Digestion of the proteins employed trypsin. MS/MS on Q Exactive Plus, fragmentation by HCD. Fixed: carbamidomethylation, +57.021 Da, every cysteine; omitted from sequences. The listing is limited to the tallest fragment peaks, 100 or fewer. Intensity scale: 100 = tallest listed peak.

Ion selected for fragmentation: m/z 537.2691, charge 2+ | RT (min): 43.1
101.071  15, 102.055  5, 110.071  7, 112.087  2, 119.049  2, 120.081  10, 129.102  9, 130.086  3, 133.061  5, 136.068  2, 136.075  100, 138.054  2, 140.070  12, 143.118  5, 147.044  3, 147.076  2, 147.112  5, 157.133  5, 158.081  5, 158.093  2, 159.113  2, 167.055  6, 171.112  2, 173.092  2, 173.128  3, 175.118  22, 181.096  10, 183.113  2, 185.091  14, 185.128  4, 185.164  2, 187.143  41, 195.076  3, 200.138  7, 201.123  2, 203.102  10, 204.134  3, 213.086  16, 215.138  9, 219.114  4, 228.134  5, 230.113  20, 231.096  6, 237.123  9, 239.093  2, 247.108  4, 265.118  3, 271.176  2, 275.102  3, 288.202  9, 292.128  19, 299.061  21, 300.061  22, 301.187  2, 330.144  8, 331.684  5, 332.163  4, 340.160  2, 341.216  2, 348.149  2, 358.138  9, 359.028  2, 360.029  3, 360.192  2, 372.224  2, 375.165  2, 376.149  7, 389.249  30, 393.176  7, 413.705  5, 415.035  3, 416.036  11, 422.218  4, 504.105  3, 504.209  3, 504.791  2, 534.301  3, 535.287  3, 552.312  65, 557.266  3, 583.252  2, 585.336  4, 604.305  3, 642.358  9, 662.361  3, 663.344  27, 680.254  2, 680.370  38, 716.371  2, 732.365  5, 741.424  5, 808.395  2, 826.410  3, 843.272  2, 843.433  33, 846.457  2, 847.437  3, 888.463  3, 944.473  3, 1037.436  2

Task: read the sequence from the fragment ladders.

Precursor m/z 537.2691 at 2+ works out to 1072.524 Da neutral mass.

The y ladder begins at 19.018 (water plus a proton) and is read from the C-terminus:
y1 175.118: +156.100 = R
y2 288.202: +113.084 = L/I
y3 389.249: +101.047 = T
y4 552.312: +163.063 = Y
y5 680.370: +128.058 = Q
y6 843.433: +163.063 = Y
y7 944.473: +101.040 = T
Gap between the last y ion and the whole peptide (MH+): 129.06 = E

Record: peptide ETYQYTIR, matched; mass 1072.519 Da, calculated. The masses do not tell L from I, so that choice is not read from the ladders.

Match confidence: 99%
Peak identities: imm. Y = 136.08 | y4 = 552.31 | int TI-CO = 187.14 | y5 = 680.37 | y6 = 843.43 | y3 = 389.25 | y5-NH3 = 663.34 | y1 = 175.12 | int YQ = 292.13 | b2-H2O = 213.09 | imm. Q = 101.07 | a2 = 203.10 | y2 = 288.20 | int TY-CO = 237.12 | int TI = 215.14 | int TYQ = 393.18 | b3-H2O = 376.15 | b2 = 231.10 | y6-NH3++ = 413.71 | a1 = 102.06 | y5-H2O++ = 331.68 | int TY-H2O = 247.11 | y6++ = 422.22 | b4-H2O = 504.21 | int TY = 265.12 | y4-NH3 = 535.29 | y4-H2O = 534.30 | y5-H2O = 662.36 | y7 = 944.47 | y6-NH3 = 826.41 | int TYQ-H2O = 375.17 | y2-NH3 = 271.18 | y3-NH3 = 372.22 | imm. R-NH3 = 112.09 | y1-NH3 = 158.09